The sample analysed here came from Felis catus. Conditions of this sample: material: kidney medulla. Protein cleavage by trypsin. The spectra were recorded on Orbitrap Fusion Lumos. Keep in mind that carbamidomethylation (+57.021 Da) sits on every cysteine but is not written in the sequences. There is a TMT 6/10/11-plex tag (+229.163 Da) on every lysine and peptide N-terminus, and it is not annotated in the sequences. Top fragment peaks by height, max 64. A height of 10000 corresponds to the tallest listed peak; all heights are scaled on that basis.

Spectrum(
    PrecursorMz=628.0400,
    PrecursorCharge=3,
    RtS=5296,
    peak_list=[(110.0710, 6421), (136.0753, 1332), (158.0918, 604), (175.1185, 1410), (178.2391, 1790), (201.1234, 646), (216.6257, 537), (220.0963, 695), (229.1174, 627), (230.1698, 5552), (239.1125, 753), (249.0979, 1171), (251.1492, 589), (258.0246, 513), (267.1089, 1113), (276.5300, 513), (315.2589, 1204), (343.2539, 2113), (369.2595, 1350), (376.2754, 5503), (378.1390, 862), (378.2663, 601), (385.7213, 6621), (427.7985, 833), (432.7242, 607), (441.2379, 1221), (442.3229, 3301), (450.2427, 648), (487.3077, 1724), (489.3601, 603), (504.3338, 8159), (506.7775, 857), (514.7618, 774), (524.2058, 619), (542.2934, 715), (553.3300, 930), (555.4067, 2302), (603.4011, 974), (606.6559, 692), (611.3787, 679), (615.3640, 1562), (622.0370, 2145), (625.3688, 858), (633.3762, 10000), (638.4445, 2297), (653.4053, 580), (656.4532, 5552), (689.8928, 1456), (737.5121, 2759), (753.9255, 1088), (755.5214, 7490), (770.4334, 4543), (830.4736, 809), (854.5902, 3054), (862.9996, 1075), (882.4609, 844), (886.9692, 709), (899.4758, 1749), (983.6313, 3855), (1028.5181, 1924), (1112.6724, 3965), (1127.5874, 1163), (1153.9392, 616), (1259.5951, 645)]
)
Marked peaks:
110.0710	Imm-H
201.1234	internal TV
229.1174	internal VE
230.1698	cleaved tag
239.1125	internal EH-CO
249.0979	internal EH-H2O
267.1089	internal EH
315.2589	a(1)
343.2539	b(1)
376.2754	y(1)
385.7213	y(4)^2+
441.2379	y(5)-H2O^2+
442.3229	b(2)
450.2427	y(5)^2+
487.3077	y(2)-NH3
504.3338	y(2)
514.7618	y(6)^2+
524.2058	internal EHEQ
555.4067	b(3)
615.3640	y(3)-H2O
622.0370	precursor-H2O^3+
625.3688	b(9)^2+
633.3762	y(3)
638.4445	b(4)-H2O
656.4532	b(4)
689.8928	b(10)^2+
737.5121	b(5)-H2O
753.9255	b(11)^2+
755.5214	b(5)
770.4334	y(4)
854.5902	b(6)
899.4758	y(5)
983.6313	b(7)
1028.5181	y(6)
1112.6724	b(8)
1127.5874	y(7)
Candidate: IVITVVEEHEQK
Assignment confidence: 99%
Alternative assignments: none found
PTMs: only the fixed ones; Formula: C79[13C]8H146N18[15N]2O25; Mass error: +0.2 ppm; Source protein: Plectin (PYGM, A0ABI7VTX6); Residues: 3344-3355; Protein's organism: Felis catus; Precursor neutral mass: 1881.098 Da